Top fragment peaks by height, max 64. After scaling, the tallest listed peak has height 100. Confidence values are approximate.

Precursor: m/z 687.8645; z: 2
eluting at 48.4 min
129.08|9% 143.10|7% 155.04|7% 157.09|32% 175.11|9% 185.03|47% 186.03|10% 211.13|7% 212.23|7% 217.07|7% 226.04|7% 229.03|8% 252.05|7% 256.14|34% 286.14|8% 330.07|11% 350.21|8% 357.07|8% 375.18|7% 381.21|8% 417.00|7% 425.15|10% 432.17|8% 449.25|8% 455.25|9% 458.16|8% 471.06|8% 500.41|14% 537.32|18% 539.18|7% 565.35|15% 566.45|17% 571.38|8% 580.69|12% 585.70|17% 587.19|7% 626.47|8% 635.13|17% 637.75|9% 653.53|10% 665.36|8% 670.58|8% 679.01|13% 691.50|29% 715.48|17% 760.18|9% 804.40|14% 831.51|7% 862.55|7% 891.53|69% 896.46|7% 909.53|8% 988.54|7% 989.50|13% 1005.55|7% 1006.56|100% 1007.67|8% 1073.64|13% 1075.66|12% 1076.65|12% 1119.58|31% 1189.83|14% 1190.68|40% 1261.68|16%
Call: IAAIDSLNQYTR(+10) (very strong)
PTMs: a heavy SILAC label on R12; Mass error: -2.5 ppm; Explained intensity: 53%; Backbone bonds with an ion: 9 of 11; Source protein: Kynurenine--oxoglutarate transaminase 3 (KYAT3, Q6YP21); Protein positions: 88-99; Protein's organism: Homo sapiens; Neutral mass: 1373.714 Da
Fragment assignments: {"y2+": 286.14, "y3+": 449.25, "y5+": 691.50, "y6+": 804.40, "y7+": 891.53, "y8+": 1006.56, "y9+": 1119.58, "y10+": 1190.68, "y11+": 1261.68, "b3+": 256.14, "b6+": 571.38, "y3-NH3+": 432.17, "y8-H2O+": 988.54, "y8-NH3+": 989.50, "b9-NH3+": 909.53, "a2+": 157.09, "y1+ or b2+": 185.03, "prec-H2O++": 679.01, "y8+ 13C": 1007.67}

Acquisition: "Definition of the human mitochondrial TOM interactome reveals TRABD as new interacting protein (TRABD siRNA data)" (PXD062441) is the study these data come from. organism=Homo sapiens. SILAC-labelled HEK293 Flp-In T-REx cells, siRNA knockdown for 72 h, equal lysate amounts mixed, urea lysis, reduction/alkylation, tryptic in-solution digestion; Vanquish Neo UHPLC coupled to Orbitrap Ascend Tribrid. Sample details: strain: HEK293 Flp-In T-REx; material: whole cell lysate; medium: SILAC DMEM high glucose with 10% dialyzed FBS; time: 72 h after siRNA transfection; silac mix: TRABD siRNA versus non-targeting siRNA. Digestion of the proteins employed trypsin. Spectra were acquired by HCD fragmentation; the instrument was Orbitrap Ascend. Fragment masses are of low resolution, good to about 0.5 m/z.